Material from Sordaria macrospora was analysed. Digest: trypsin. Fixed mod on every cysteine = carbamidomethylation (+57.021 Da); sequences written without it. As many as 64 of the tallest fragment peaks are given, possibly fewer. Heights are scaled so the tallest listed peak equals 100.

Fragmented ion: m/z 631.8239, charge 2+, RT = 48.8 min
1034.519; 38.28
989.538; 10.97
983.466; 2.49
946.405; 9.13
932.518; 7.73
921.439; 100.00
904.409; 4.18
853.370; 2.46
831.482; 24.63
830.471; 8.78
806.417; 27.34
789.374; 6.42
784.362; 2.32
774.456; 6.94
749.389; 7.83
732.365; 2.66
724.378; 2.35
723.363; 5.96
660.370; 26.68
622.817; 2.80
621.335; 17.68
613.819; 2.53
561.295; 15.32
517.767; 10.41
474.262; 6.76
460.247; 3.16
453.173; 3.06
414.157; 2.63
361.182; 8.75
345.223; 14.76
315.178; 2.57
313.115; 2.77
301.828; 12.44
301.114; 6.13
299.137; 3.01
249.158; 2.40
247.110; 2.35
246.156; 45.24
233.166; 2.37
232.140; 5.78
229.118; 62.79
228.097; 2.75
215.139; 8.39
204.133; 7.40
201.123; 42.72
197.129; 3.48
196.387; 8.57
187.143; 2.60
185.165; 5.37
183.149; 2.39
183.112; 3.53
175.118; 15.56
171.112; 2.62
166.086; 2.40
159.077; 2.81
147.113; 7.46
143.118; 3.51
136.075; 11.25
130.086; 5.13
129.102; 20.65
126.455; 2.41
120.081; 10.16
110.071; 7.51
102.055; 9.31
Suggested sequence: VEIN[Deamidated]GQFIDAR
Confidence: high, 99%
Could also be: n/a
Elemental formula: C55H87N15O19; Share of listed intensity explained: 59%; Bonds covered: 9 of 10; Measured neutral mass: 1261.633 Da
Ion assignments:
1034.519; 38.28 <y_9>
989.538; 10.97 <?>
983.466; 2.49 <?>
946.405; 9.13 <?>
932.518; 7.73 <?>
921.439; 100.00 <y_8>
904.409; 4.18 <y_8-17>
853.370; 2.46 <?>
831.482; 24.63 <?>
830.471; 8.78 <?>
806.417; 27.34 <y_7>
789.374; 6.42 <b_7>
784.362; 2.32 <?>
774.456; 6.94 <?>
749.389; 7.83 <y_6>
732.365; 2.66 <y_6-17>
724.378; 2.35 <?>
723.363; 5.96 <?>
660.370; 26.68 <?>
622.817; 2.80 <parent-18^2+>
621.335; 17.68 <y_5>
613.819; 2.53 <?>
561.295; 15.32 <?>
517.767; 10.41 <y_9^2+>
474.262; 6.76 <y_4>
460.247; 3.16 <?>
453.173; 3.06 <?>
414.157; 2.63 <?>
361.182; 8.75 <y_3>
345.223; 14.76 <?>
315.178; 2.57 <?>
313.115; 2.77 <?>
301.828; 12.44 <?>
301.114; 6.13 <internal N[Deamidated]GQ>
299.137; 3.01 <?>
249.158; 2.40 <?>
247.110; 2.35 <?>
246.156; 45.24 <y_2>
233.166; 2.37 <?>
232.140; 5.78 <?>
229.118; 62.79 <b_2>
228.097; 2.75 <?>
215.139; 8.39 <?>
204.133; 7.40 <?>
201.123; 42.72 <a_2>
197.129; 3.48 <?>
196.387; 8.57 <?>
187.143; 2.60 <?>
185.165; 5.37 <?>
183.149; 2.39 <?>
183.112; 3.53 <?>
175.118; 15.56 <y_1>
171.112; 2.62 <?>
166.086; 2.40 <?>
159.077; 2.81 <?>
147.113; 7.46 <?>
143.118; 3.51 <?>
136.075; 11.25 <?>
130.086; 5.13 <?>
129.102; 20.65 <?>
126.455; 2.41 <?>
120.081; 10.16 <imm(F)>
110.071; 7.51 <?>
102.055; 9.31 <imm(E)>